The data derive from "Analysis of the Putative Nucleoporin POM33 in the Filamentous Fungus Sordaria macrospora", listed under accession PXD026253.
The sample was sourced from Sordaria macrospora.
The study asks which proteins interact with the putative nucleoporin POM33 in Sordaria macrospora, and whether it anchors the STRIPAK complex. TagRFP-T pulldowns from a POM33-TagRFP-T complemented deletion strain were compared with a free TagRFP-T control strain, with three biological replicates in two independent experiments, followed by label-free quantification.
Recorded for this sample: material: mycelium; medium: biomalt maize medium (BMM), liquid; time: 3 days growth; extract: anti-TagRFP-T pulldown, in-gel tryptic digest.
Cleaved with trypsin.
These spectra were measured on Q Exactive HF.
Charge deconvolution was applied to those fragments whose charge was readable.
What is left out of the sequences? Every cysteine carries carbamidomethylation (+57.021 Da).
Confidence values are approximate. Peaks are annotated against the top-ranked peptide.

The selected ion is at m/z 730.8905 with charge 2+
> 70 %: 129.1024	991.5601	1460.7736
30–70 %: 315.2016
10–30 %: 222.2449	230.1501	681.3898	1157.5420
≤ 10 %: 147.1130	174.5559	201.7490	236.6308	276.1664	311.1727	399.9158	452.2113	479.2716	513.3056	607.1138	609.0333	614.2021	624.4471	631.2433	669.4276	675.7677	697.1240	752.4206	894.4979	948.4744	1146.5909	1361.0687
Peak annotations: 129.1024 y1-18, 147.1130 y1, 311.1727 internal PAAA, 315.2016 y3, 452.2113 b4-18, 513.3056 y5, 681.3898 y7, 752.4206 y8, 894.4979 y10, 948.4744 b10, 991.5601 y11, 1146.5909 b12, 1460.7736 precursor
Leading candidate: [Gln->pyro-Glu]-QETKPAAAPAPTPAK (firm)
Mods: cyclisation to pyroglutamate on the N-terminus | Elemental formula: C65H105N17O21 | Mass error: -0.4 ppm | Explained intensity: 73% | Bonds covered: 7 of 14 | Protein match: dihydrolipoyllysine-residue succinyltransferase (SMACR_08326, A0A8S8ZL88) | Location: 155-169 | Order not fixed by the main ion series: Q1-K4, P9-A10, P11-T12, P13-A14